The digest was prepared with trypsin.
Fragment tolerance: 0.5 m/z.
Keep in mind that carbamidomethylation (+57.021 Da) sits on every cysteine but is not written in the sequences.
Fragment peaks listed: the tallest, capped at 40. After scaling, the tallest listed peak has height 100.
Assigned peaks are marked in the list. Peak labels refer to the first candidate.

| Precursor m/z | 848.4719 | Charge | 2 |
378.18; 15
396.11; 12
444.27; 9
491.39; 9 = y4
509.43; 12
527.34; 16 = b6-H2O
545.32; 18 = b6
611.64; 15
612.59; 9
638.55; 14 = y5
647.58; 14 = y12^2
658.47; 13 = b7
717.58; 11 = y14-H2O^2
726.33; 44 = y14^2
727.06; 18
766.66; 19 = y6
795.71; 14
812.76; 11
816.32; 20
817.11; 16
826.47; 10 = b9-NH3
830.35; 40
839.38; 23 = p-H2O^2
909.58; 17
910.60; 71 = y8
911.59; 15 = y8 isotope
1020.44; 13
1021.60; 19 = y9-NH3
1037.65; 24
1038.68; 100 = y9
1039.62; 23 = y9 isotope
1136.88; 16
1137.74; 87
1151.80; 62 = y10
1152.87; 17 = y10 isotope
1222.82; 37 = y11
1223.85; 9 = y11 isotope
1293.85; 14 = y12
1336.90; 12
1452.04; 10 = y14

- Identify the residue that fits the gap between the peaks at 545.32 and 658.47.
  A residue mass of 113.08, that of leucine or isoleucine (L/I), matches the observed gap of 113.15.

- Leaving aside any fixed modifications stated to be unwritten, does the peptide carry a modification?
  Affirmative: a heavy SILAC label on K15 and a heavy SILAC label on R16.

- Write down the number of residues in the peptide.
  16 amino acid residues.

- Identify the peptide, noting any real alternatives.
  IMSAAAIQGSQFIGK[Label:13C(6)15N(2)]R[Label:13C(6)15N(4)]
Chance of being right: 99%